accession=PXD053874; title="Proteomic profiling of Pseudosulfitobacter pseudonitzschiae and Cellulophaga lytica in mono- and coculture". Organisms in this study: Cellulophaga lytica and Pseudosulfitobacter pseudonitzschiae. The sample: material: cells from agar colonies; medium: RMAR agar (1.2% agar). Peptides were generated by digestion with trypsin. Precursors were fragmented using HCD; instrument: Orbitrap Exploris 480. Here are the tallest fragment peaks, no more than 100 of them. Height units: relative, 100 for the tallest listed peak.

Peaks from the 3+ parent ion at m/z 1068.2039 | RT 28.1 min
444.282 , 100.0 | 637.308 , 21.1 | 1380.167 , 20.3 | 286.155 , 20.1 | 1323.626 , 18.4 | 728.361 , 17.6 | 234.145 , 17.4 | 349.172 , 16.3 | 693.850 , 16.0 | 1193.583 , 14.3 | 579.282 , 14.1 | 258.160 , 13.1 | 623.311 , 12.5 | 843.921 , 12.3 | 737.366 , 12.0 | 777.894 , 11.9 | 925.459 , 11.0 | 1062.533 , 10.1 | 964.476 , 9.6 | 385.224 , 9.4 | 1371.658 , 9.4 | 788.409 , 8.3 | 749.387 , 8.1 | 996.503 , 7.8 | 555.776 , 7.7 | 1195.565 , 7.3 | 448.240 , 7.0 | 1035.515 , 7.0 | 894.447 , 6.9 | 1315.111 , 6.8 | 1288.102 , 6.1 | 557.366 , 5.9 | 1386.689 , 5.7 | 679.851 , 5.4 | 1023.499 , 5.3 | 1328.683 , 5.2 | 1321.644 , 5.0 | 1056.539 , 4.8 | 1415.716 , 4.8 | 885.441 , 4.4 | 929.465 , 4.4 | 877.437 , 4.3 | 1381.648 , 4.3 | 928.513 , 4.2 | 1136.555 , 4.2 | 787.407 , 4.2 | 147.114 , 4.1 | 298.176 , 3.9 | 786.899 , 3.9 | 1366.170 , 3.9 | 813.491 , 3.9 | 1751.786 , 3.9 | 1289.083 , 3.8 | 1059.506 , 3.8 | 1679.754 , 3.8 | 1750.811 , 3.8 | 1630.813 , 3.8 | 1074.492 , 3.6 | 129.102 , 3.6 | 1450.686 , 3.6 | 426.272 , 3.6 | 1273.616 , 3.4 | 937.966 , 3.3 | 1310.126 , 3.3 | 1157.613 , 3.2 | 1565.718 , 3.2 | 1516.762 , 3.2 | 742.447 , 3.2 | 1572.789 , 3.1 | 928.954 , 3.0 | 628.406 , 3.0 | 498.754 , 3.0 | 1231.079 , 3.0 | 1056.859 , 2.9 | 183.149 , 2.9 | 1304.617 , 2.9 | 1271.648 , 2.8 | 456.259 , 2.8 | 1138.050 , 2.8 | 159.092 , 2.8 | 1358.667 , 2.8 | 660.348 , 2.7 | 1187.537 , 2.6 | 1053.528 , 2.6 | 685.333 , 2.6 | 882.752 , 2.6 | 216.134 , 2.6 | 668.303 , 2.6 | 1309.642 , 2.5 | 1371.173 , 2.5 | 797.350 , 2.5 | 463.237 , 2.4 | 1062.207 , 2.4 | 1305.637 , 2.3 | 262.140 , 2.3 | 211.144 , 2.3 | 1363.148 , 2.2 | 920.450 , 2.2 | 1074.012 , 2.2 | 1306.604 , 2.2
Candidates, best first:
1. GAFDRIQHAGGYISVNTSGNTQDANAIPISK | high, 99%
Calculated monoisotopic mass: 3201.5803 Da
Error: +3.0 ppm
Share of listed intensity explained: 67%
Bond coverage: 24 of 30
Precursor neutral mass: 3201.590 Da
Residues whose order the peaks leave open: G1-I6, P28-I29
Peak assignments:
| m/z | ion |
|---|---|
| 147.114 | y1 +K |
| 234.145 | y2 +S |
| 444.282 | y4 +PI |
| 557.366 | y5 +I |
| 628.406 | y6 +A |
| 742.447 | y7 +N |
| 813.491 | y8 +A |
| 928.513 | y9 +D |
| 1157.613 | y11 +TQ |
| 1271.648 | y12 +N |
| 1328.683 | y13 +G |
| 1415.716 | y14 +S |
| 1516.762 | y15 +T |
| 1630.813 | y16 +N |
| 660.348 | b6 |
| 788.409 | b7 +Q |
| 925.459 | b8 +H |
| 463.237 | b8++ |
| 996.503 | b9 +A |
| 498.754 | b9++ |
| 1053.528 | b10 +G |
| 555.776 | b11++ +G |
| 1273.616 | b12 +Y |
| 637.308 | b12++ |
| 1386.689 | b13 +I |
| 693.850 | b13++ |
| 737.366 | b14++ +S |
| 1572.789 | b15 +V |
| 786.899 | b15++ |
| 843.921 | b16++ +N |
| 894.447 | b17++ +T |
| 937.966 | b18++ +S |
| 1023.499 | b20++ +GN |
| 1074.012 | b21++ +T |
| 1138.050 | b22++ +Q |
| 1195.565 | b23++ +D |
| 1231.079 | b24++ +A |
| 1288.102 | b25++ +N |
| 1323.626 | b26++ +A |
| 1380.167 | b27++ +I |
| 129.102 | y1-H2O |
| 216.134 | y2-H2O |
| 426.272 | y4-H2O |
| 1035.515 | b10-H2O |
| 685.333 | b13-NH3++ |
| 728.361 | b14-H2O++ |
| 777.894 | b15-H2O++ |
| 885.441 | b17-H2O++ |
| 928.954 | b18-H2O++ |
| 1315.111 | b26-NH3++ |
| 1371.173 | b27-H2O++ |
| 1371.658 | b27-NH3++ |
| 1062.207 | p-H2O+++ |
| 1062.533 | p-NH3+++ |
| 183.149 | internal IP-CO |
| 211.144 | internal IP |
| 298.176 | internal PIS |
| 787.407 | b15++ 13C |
Probable co-eluting peptide: WVVANDEQGTASQGIMVSDK [z=2] - y2 262.140, b2 286.155, y3 349.172, b3 385.224, y4 448.240, b4 456.259, y5 579.282, y7 749.387, y9 964.476, y12 1193.583, y13 1321.644, y14 1450.686, y15 1565.718, y16 1679.754